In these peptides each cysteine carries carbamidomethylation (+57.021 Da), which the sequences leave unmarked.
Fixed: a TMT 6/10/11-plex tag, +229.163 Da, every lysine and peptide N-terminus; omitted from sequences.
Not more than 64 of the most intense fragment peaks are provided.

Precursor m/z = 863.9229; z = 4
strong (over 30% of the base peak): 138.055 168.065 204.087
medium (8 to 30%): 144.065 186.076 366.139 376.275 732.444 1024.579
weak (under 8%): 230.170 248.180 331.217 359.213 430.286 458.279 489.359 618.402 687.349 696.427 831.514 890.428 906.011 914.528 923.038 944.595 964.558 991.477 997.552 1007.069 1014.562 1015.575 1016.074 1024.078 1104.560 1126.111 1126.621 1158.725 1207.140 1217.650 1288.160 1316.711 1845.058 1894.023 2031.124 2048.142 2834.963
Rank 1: EVNDTLLVNELK carrying about 1607 Da of N-glycan of unsettled composition, taking the precursor as the M+1 isotope peak (0.90)
Measured neutral mass: 3451.662 Da
Interpreted peaks: [(138.055, "oxonium HexNAc fragment"), (144.065, "oxonium HexNAc fragment"), (168.065, "oxonium HexNAc-2H2O"), (186.076, "oxonium HexNAc-H2O"), (204.087, "oxonium HexNAc"), (230.170, "cleaved tag"), (331.217, "a1"), (359.213, "b1"), (366.139, "oxonium HexHexNAc"), (376.275, "y1"), (430.286, "a2"), (458.279, "b2"), (489.359, "y2"), (618.402, "y3"), (687.349, "b4"), (732.444, "y4"), (831.514, "y5"), (923.038, "Y0^2"), (944.595, "y6"), (1014.562, "b7"), (1024.579, "Y1^2"), (1126.111, "Y2^2"), (1126.621, "Y2^2 M+1"), (1158.725, "y8"), (1207.140, "Y3^2"), (1288.160, "Y4^2"), (1845.058, "Y0"), (2048.142, "Y1")]

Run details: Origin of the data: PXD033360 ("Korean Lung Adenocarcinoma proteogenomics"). The sample was prepared from Homo sapiens. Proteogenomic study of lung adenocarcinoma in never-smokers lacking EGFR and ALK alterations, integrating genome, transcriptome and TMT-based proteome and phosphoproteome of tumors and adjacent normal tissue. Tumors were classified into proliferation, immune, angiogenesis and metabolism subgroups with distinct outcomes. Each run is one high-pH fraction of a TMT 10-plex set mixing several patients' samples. Experimental condition: material: lung tissue; clinical group: never-smoker lung adenocarcinoma without EGFR or ALK alteration; extract: tryptic peptides, high-pH reversed-phase fraction, global proteome; fraction: 4. The digesting enzyme was trypsin. Acquisition details: instrument Q Exactive, fragmentation HCD.